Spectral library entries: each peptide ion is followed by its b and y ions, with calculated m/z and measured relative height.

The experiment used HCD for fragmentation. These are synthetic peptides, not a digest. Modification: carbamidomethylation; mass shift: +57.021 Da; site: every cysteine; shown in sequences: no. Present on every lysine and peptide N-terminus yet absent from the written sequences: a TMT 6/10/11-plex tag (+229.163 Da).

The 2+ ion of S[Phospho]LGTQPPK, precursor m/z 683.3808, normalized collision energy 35
376.28  33 (y1)
397.17  17 (b1)
473.33  20 (y2)
510.25  2 (b2)
567.27  5 (b3)
570.38  100 (y3)
668.32  1 (b4)
796.38  8 (b5)
799.49  3 (y5)
856.51  9 (y6)
969.59  5 (y7)

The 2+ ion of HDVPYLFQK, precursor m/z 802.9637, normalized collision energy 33
367.23  21 (b1)
376.28  22 (y1)
421.22  1 (b5++)
482.26  100 (b2)
504.33  15 (y2)
581.32  54 (b3)
651.40  20 (y3)
678.38  2 (b4)
764.49  10 (y4)
841.44  7 (b5)
927.55  5 (y5)
954.52  7 (b6)
1024.60  59 (y6)
1101.59  4 (b7)
1123.67  16 (y7)
1229.65  4 (b8)
1238.70  11 (y8)

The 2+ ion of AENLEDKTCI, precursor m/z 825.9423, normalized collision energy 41
292.13  7 (y2)
301.21  71 (b1)
393.18  3 (y3)
430.25  80 (b2)
544.29  100 (b3)
629.86  9 (b7++)
657.38  37 (b4)
680.38  3 (b8++)
750.44  51 (y4)
760.39  3 (b9++)
786.42  36 (b5)
865.47  17 (y5)
901.45  80 (b6)
994.51  12 (y6)
1107.59  5 (y7)
1221.63  4 (y8)
1350.68  2 (y9)

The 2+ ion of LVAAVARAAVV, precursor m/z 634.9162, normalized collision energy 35
118.09  7 (y1)
217.15  16 (y2)
343.25  100 (b1)
442.32  44 (b2)
455.81  33 (b7++)
491.32  10 (b8++)
513.36  18 (b3)
526.84  32 (b9++)
576.38  60 (b10++)
584.40  32 (b4)
586.37  17 (y6)
683.47  39 (b5)
685.44  12 (y7)
754.50  14 (b6)
756.47  23 (y8)
827.51  60 (y9)
926.58  90 (y10)

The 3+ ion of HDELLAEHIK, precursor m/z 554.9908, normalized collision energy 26
306.15  8 (b3++)
313.71  79 (y3++)
362.70  38 (b4++)
376.28  100 (y1)
378.23  19 (y4++)
413.75  25 (y5++)
419.24  26 (b5++)
454.76  21 (b6++)
470.29  11 (y6++)
482.26  11 (b2)
489.36  91 (y2)
519.28  21 (b7++)
526.84  11 (y7++)
587.81  94 (b8++)
591.36  13 (y8++)
611.30  15 (b3)
626.42  47 (y3)
644.35  30 (b9++)
648.87  4 (y9++)
724.38  40 (b4)
755.46  21 (y4)
826.50  15 (y5)
837.47  26 (b5)
908.50  26 (b6)
1037.55  74 (b7)

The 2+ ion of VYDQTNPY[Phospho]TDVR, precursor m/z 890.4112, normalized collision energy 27
175.12  16 (y1)
274.19  100 (y2)
329.24  16 (b1)
389.21  2 (y3)
490.26  1 (y4)
492.30  5 (b2)
607.33  32 (b3)
735.39  6 (b4)
830.34  18 (y6)
836.44  6 (b5)
944.39  5 (y7)
950.48  21 (b6)
1045.44  2 (y8)
1173.49  4 (y9)
1290.56  2 (b8)
1451.58  7 (y11)
1506.64  22 (b10)
1605.70  4 (b11)